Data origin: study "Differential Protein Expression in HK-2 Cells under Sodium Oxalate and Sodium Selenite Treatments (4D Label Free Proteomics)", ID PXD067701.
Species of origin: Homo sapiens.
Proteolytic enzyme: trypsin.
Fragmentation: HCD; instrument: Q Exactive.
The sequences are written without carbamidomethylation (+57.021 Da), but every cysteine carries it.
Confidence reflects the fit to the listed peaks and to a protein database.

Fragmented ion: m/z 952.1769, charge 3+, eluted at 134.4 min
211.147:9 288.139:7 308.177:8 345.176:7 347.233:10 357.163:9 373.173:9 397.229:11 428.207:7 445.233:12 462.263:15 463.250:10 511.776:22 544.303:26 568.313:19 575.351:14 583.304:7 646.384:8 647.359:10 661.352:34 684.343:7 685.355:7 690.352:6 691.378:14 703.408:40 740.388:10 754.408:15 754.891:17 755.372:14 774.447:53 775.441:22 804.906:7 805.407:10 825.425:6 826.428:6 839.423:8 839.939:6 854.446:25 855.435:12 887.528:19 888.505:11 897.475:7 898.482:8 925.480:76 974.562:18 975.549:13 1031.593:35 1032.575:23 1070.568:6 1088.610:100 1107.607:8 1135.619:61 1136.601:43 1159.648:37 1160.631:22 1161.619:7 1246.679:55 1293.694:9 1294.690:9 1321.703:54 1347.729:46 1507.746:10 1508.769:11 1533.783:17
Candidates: not identified